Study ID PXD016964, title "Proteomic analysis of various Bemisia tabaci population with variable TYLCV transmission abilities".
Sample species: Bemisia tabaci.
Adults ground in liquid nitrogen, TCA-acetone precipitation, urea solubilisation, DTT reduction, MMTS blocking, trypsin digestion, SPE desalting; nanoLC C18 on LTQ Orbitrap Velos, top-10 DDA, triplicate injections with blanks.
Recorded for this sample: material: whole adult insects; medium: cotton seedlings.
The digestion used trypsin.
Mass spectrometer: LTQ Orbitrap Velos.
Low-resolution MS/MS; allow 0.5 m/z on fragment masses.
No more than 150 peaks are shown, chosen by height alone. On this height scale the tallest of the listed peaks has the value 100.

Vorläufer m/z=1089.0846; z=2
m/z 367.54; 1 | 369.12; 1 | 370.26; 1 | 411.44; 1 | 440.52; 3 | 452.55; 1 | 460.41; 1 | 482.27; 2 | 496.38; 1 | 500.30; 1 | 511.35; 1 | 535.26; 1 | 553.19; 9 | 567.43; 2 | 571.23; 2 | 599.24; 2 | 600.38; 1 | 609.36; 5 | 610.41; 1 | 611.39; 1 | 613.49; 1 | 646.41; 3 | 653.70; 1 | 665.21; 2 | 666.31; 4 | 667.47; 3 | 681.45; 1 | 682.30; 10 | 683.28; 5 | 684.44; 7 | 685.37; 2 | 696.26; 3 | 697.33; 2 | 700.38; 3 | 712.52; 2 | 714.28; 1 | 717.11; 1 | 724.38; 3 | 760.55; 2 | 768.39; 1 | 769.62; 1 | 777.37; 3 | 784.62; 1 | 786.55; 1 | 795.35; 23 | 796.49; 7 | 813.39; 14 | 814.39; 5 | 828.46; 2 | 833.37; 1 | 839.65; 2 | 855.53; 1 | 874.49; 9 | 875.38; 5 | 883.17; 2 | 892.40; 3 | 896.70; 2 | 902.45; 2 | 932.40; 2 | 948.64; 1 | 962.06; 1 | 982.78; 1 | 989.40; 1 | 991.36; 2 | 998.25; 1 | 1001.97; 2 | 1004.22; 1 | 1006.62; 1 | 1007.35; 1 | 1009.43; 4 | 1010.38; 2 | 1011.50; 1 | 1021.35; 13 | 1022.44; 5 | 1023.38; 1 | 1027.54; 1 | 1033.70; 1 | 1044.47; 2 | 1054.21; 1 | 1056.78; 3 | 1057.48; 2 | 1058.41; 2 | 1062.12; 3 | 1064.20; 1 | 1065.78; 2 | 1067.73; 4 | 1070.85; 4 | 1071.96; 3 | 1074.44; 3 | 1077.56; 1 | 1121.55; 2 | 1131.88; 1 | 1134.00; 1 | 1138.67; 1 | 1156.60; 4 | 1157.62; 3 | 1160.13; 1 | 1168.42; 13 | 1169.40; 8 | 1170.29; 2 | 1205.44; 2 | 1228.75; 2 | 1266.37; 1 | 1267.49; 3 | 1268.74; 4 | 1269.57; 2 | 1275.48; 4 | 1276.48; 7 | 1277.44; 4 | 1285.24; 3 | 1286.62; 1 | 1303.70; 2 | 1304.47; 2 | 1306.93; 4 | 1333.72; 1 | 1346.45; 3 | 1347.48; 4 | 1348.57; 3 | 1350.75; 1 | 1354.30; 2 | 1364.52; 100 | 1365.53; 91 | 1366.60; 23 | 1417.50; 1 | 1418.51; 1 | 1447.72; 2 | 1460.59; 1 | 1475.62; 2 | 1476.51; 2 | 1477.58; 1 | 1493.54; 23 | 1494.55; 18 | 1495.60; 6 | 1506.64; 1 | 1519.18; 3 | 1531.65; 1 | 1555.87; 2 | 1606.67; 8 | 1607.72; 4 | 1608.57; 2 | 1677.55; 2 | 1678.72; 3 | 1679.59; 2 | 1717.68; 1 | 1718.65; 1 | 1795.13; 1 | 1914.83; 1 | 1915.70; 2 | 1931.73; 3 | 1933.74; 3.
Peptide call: LTVADALEPVFFNNGETIVK
ID confidence: highly likely, 90%
Modifications: none; Precursor error: +6.0 ppm; Bonds covered: 9 of 19; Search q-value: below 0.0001; Protein: Cyclic nucleotide-binding domain-containing protein (BEMITA_LOCUS7585, A0A9P0G259); Protein positions: 256-275; Taxon: Bemisia tabaci; Neutral mass: 2176.155 Da
Interpreted peaks: {"1364.52": "y(12)+", "1365.53": "y(12)+ M+1", "795.35": "b(8)-H2O+", "1493.54": "y(13)+", "1494.55": "y(13)+ M+1", "813.39": "b(8)+", "1168.42": "y(10)+", "1021.35": "y(9)+", "553.19": "b(6)-H2O+", "874.49": "y(8)+", "1169.40": "y(10)+ M+1", "1606.67": "y(14)+", "796.49": "b(8)-H2O+ M+1", "875.38": "y(8)+ M+1", "1022.44": "y(9)+ M+1", "814.39": "b(8)+ M+1", "666.31": "b(7)-H2O+", "1009.43": "b(10)+", "1347.48": "y(12)-NH3+", "1156.60": "b(11)+", "1607.72": "y(14)+ M+1", "1267.49": "y(11)+", "1348.57": "y(12)-NH3+ M+1", "1931.73": "b(18)+", "1157.62": "b(11)+ M+1", "892.40": "b(9)-H2O+", "1475.62": "y(13)-H2O+", "932.40": "y(17)++", "1010.38": "b(10)+ M+1", "1476.51": "y(13)-H2O+ M+1"}